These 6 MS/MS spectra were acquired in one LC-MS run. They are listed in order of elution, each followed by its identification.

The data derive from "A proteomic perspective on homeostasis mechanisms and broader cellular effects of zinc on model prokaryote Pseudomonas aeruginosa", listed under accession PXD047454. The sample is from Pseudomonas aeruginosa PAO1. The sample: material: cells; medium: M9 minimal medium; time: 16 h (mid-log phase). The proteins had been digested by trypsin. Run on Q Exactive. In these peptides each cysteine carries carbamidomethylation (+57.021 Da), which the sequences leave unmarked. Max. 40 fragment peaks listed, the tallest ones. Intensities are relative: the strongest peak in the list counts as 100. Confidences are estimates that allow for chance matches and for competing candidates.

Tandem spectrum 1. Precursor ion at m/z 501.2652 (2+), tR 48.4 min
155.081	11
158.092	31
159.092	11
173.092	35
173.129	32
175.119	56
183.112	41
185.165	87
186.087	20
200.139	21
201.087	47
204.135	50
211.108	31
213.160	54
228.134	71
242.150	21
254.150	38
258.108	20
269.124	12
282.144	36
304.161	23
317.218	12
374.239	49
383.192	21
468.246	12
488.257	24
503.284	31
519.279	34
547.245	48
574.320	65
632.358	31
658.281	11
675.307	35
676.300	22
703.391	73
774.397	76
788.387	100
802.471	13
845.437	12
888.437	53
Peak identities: {"204.135": "y2 +GK", "317.218": "y3 +L", "374.239": "y4 +G", "503.284": "y5 +E", "574.320": "y6 +A", "774.397": "y8 +AE", "888.437": "y9 +N", "228.134": "b2 +LN", "211.108": "b2-NH3", "282.144": "b3-NH3", "200.139": "a2", "258.108": "int(AEG)"}
Top candidate: LNAEAEGLGK
How sure: secure
Precursor mass error: -3.1 ppm; Backbone bonds with an ion: 7 of 9

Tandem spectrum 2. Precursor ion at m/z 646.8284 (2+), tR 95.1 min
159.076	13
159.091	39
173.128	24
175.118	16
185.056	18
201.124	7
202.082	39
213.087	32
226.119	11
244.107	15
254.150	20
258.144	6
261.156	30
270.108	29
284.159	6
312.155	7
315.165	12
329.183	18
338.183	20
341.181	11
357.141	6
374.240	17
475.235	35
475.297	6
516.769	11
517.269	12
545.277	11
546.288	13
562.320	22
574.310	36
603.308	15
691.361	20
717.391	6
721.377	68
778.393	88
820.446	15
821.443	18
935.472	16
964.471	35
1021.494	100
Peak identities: {"261.156": "y2 +NK", "374.240": "y3 +L", "562.320": "y5 +ST", "691.361": "y6 +E", "778.393": "y7 +S", "964.471": "y8 +W", "1021.494": "y9 +G", "159.076": "b2 +AS", "329.183": "b4 +IG", "254.150": "b3-H2O", "173.128": "int(SI-CO)", "201.124": "int(SI)", "244.107": "int(GW)", "258.144": "int(SIG)", "159.091": "Imm-W"}
Top candidate: ASIGWSESTLNK
How sure: secure
Precursor mass error: +1.1 ppm; Backbone bonds with an ion: 8 of 11

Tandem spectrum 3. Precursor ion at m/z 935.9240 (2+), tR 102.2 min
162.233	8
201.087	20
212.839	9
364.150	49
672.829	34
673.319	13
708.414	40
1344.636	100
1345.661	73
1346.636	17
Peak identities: {"708.414": "y6", "1344.636": "y11", "201.087": "b2 +AE", "364.150": "b3 +Y"}
Top candidate: AEYYPSCYEPVSHLR
How sure: probable
Precursor mass error: -1.1 ppm; Backbone bonds with an ion: 4 of 14

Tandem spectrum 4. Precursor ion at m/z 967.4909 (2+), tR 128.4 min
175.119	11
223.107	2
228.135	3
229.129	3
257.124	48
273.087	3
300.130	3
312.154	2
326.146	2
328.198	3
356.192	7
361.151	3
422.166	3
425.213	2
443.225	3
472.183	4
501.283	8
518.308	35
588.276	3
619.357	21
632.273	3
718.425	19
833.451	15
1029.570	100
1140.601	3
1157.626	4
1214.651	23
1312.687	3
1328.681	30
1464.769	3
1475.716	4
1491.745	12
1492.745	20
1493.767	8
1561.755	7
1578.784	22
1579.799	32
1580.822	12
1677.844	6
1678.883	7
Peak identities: {"175.119": "y1 +R", "518.308": "y4 +PFV", "619.357": "y5 +T", "718.425": "y6 +V", "833.451": "y7 +D", "1029.570": "y9 +PV", "1157.626": "y10 +Q", "1214.651": "y11 +G", "1328.681": "y12 +N", "1491.745": "y13 +Y", "1578.784": "y14 +S", "1677.844": "y15 +V", "257.124": "b3 +GAQ", "356.192": "b4 +V", "443.225": "b5 +S", "501.283": "y4-NH3", "1140.601": "y10-NH3", "1561.755": "y14-NH3", "425.213": "b5-H2O", "588.276": "b6-H2O", "229.129": "a3", "328.198": "a4", "228.135": "int(QV)", "300.130": "int(NGQ)", "312.154": "int(PVD)", "422.166": "int(SYNG)", "1492.745": "y13 13C", "1579.799": "y14 13C"}
Top candidate: GAQVSYNGQPVDVTPFVR
How sure: secure
Precursor mass error: -1.1 ppm; Backbone bonds with an ion: 12 of 17

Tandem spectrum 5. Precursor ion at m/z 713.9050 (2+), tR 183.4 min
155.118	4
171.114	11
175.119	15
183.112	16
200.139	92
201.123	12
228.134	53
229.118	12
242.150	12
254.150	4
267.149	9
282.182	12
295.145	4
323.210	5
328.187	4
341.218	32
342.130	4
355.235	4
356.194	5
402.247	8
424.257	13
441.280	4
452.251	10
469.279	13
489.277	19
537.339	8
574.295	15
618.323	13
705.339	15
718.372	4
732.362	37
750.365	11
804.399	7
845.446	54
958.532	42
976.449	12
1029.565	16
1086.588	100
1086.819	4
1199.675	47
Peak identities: {"175.119": "y1 +R", "489.277": "y5", "618.323": "y6 +E", "732.362": "y7 +N", "845.446": "y8 +L", "958.532": "y9 +I", "1029.565": "y10 +A", "1086.588": "y11 +G", "1199.675": "y12 +L", "228.134": "b2 +NL", "341.218": "b3 +L", "469.279": "b5 +GA", "323.210": "b3-H2O", "452.251": "b5-NH3", "200.139": "a2", "441.280": "a5", "171.114": "int(LG)", "183.112": "int(LS-H2O)", "201.123": "int(LS)", "242.150": "int(LGA)", "355.235": "int(LLGA)"}
Top candidate: NLLGAILNEGGLSR
How sure: secure
Precursor mass error: +1.0 ppm; Backbone bonds with an ion: 9 of 13
Likely co-fragmented peptide: VEVVTPEDYMGDVMGDLNR/3 at m/z 713.66, with b2 229.118, b3 328.187, y3 402.247, y5 574.295, y6 705.339, y7 804.399, y9 976.449

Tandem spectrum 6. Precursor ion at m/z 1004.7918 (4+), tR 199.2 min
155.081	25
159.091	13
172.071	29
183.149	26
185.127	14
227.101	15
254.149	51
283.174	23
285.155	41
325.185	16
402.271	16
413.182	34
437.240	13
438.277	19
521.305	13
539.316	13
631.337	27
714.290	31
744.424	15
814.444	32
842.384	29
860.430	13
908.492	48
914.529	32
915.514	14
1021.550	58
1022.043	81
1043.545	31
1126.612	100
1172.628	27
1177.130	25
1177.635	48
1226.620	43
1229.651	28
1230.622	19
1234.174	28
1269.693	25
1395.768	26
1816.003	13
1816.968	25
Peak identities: {"402.271": "y4", "631.337": "y6 +ND", "744.424": "y7 +L", "914.529": "y9 +GL", "1816.003": "y17", "908.492": "y17(2+)", "1021.550": "y19(2+) +PE", "1126.612": "y21(2+) +PL", "1177.130": "y22(2+) +T", "1395.768": "y27(2+)", "185.127": "b2 +LA", "814.444": "b8", "1226.620": "b11 +PWE", "254.149": "b3-H2O", "155.081": "int(PG)", "227.101": "int(EP)", "283.174": "int(KPG)", "325.185": "int(PGVA)", "413.182": "int(PWE)", "437.240": "int(PLPE)", "539.316": "int(PGVALT)", "714.290": "int(PGM(+15.99)PWE)", "159.091": "Imm-W", "1177.635": "y22(2+) 13C"}
Top candidate: LASLKPGM(+15.99)PWEPGVALTPLPEPGKVDYLEGLLNDALAK
How sure: probable
Precursor mass error: +0.0 ppm; Backbone bonds with an ion: 11 of 37